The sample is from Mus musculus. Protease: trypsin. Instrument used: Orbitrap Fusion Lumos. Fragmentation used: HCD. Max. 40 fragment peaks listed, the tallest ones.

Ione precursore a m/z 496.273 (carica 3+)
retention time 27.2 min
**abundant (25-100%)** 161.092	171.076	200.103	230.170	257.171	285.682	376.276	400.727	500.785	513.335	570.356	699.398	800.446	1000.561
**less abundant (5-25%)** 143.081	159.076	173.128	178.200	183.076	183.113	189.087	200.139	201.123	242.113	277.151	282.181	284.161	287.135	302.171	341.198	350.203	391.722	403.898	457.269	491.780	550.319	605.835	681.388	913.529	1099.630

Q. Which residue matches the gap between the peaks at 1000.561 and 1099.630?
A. Observed 99.069, residue mass 99.068, matched to valine (V).

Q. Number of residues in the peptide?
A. 12 residues in total.

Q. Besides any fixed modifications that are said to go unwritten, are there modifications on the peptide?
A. Yes, specifically a TMT 6/10/11-plex tag on K12.

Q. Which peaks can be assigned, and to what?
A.
376.276 → y1 +K(+229.16)
513.335 → y2 +H
257.171 → y2(2+)
570.356 → y3 +G
285.682 → y3(2+)
699.398 → y4 +E
350.203 → y4(2+)
800.446 → y5 +T
400.727 → y5(2+)
913.529 → y6 +L
457.269 → y6(2+)
1000.561 → y7 +S
500.785 → y7(2+)
1099.630 → y8 +V
550.319 → y8(2+)
189.087 → b2 +TS
681.388 → y4-18
341.198 → y4-18(2+)
391.722 → y5-18(2+)
491.780 → y7-18(2+)
605.835 → y9-17(2+)
171.076 → b2-18
242.113 → b3-18
161.092 → a2
159.076 → int. SA
173.128 → int. SL-28
183.113 → int. SL-18
200.103 → int. AQ
201.123 → int. SL
284.161 → int. SLT-18
287.135 → int. SAQ
302.171 → int. SLT
230.170 → cleaved tag

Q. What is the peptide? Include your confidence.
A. TSAQVSLTEGHK(+229.16)
Confidence: very strong, 99%

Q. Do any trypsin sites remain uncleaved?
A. Missed sites: 0.